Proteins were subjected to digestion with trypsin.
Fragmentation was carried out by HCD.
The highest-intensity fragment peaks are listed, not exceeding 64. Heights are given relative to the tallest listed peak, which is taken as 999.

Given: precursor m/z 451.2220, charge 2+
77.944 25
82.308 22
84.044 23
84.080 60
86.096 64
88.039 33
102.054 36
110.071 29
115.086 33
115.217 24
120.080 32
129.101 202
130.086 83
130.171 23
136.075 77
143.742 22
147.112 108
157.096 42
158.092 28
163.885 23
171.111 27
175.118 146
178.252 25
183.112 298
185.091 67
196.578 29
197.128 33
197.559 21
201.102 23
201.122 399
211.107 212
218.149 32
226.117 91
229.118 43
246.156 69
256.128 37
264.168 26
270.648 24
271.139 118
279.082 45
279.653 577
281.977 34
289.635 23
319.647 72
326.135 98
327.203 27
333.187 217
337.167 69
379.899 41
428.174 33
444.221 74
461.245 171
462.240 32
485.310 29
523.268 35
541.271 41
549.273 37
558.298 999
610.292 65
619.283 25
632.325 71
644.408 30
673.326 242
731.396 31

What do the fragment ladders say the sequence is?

The precursor at m/z 451.2220 with charge 2+ has a neutral mass of 900.429 Da.

In the y series, reading runs from the C-terminus and begins at water plus a proton (19.018):
y1 175.118: +156.100 = R
y2 246.156: +71.038 = A
y3 333.187: +87.031 = S
y4 461.245: +128.058 = Q
y5 558.298: +97.053 = P
y6 673.326: +115.028 = D
From the last y ion up to MH+: 228.11 = possibly D + L/I, or E + V, or M + P (order not shown)

Putting the steps together: [gap 228.11]DPQSAR. This is not a full sequence.

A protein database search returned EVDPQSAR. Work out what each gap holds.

EV accounts for the 228.11 gap (calc. 228.111).
Total: 900.430 Da calculated, 900.429 Da from the precursor.

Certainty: confident, 99%
Annotation: 84.04 is imm(E-H2O) | 88.04 is imm(D) | 102.05 is a1 | 158.09 is y1-NH3 | 175.12 is y1 | 201.12 is a2 | 211.11 is b2-H2O | 226.12 is int. PQ | 229.12 is b2 | 246.16 is y2 | 270.65 is y5-H2O 2+ | 271.14 is y5-NH3 2+ | 279.65 is y5 2+ | 326.14 is b3-H2O | 333.19 is y3 | 337.17 is y6 2+ | 428.17 is int. DPQS | 444.22 is y4-NH3 | 461.25 is y4 | 541.27 is y5-NH3 | 558.30 is y5 | 673.33 is y6